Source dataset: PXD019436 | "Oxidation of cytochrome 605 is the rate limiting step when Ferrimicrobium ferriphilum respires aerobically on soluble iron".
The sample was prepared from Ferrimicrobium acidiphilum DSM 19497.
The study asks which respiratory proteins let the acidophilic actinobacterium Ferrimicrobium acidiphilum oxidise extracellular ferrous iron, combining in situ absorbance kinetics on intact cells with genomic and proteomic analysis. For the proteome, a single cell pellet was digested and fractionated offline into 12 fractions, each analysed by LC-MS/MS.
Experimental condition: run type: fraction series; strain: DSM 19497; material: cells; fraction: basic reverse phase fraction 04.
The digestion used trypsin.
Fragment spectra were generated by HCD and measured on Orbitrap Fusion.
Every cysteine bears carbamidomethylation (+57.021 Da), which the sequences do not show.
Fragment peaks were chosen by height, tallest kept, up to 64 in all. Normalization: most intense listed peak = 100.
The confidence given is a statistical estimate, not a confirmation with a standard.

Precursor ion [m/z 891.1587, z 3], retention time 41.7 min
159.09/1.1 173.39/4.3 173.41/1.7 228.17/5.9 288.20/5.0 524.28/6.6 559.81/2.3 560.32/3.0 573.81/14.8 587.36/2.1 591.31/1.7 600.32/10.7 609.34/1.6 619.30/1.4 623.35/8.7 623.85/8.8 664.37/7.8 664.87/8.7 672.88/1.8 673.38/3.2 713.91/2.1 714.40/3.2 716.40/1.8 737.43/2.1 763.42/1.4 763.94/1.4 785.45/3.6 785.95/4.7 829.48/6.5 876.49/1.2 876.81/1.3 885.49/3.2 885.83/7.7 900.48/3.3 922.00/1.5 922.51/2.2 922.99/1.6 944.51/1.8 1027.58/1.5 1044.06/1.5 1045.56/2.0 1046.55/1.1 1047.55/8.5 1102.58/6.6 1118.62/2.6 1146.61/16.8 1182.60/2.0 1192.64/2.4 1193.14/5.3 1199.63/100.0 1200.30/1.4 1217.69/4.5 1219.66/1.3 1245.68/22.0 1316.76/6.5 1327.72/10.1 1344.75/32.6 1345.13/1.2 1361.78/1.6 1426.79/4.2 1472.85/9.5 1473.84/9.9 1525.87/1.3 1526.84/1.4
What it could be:
- WFERPLAFVVVKPGTDLEVAELR: 0.99
Modifications: none
Molecular formula: C126H195N31O33
Calculated mass: 2670.4534 Da
Mass error: +0.3 ppm
Backbone bonds with an ion: 14 of 22
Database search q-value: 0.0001
From protein: Long-chain-fatty-acid--CoA ligase (FEAC_23600, A0A0D8FRX7)
Neutral mass: 2670.454 Da
Order taken from the database: W1-R4, P5-A7, V19-E21, L22-R23
Assigned peaks: immonium W at 159.09 | VK internal at 228.17 | y2 at 288.20 | b8++ at 524.28 | b9++ at 573.81 | y5 at 587.36 | y11-H2O++ at 591.31 | y11++ at 600.32 | b4 at 619.30 | b10++ at 623.35 | b10++ iso1 at 623.85 | y12++ at 664.37 | y12++ iso1 at 664.87 | b11++ at 672.88 | y13++ at 713.91 | y13++ iso1 at 714.40 | y6 at 716.40 | b13++ at 785.45 | b13++ iso1 at 785.95 | y7 at 829.48 | p-NH3+++ at 885.49 | p-NH3+++ iso1 at 885.83 | b7 at 900.48 | b16++ at 922.00 | b16++ iso1 at 922.51 | y8 at 944.51 | y9 at 1045.56 | b8 at 1047.55 | y10 at 1102.58 | a9 at 1118.62 | b9 at 1146.61 | y11-NH3 at 1182.60 | b21++ at 1192.64 | b21++ iso1 at 1193.14 | y11 at 1199.63 | a10 at 1217.69 | b10 at 1245.68 | a11 at 1316.76 | y12 at 1327.72 | b11 at 1344.75 | y13 at 1426.79 | b12 at 1472.85 | b12 iso1 at 1473.84 | y14 at 1525.87